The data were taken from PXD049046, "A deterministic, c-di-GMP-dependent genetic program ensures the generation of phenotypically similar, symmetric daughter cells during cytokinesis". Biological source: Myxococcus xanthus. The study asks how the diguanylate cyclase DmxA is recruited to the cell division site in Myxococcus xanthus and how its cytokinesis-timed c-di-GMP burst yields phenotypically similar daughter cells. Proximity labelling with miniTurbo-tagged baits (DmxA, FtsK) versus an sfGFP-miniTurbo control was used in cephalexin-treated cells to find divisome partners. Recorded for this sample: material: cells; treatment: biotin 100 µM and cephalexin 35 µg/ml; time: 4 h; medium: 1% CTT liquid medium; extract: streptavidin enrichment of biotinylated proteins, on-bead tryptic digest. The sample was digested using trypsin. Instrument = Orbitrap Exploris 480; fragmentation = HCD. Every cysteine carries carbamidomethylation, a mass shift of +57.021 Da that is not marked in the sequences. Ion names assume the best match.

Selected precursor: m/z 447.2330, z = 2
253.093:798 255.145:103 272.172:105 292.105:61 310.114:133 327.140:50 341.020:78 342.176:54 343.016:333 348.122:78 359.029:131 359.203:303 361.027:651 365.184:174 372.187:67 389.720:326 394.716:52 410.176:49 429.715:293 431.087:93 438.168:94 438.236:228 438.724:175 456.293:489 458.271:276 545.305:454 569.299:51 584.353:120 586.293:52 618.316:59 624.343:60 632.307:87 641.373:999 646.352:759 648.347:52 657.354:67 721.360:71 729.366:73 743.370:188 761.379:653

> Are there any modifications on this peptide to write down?
None to report.

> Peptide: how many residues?
The peptide is 8 residues long.

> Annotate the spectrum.
456.293 [y4], 584.353 [y5 +Q], 641.373 [y6 +G], 389.720 [y7^2 +H], 253.093 [b2 +DH], 310.114 [b3 +G], 438.168 [b4 +Q], 624.343 [y6-NH3], 292.105 [b3-H2O], 410.176 [a4], 438.724 [precursor-NH3^2]

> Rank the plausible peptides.
1. DHGQPLAR (prob. 99%)
Apparently also in the isolation window: MDTSVSPR (2+), giving 272.172 [y2], 348.122 [b3], 359.203 [y3], 458.271 [y4], 545.305 [y5], 646.352 [y6], 761.379 [y7]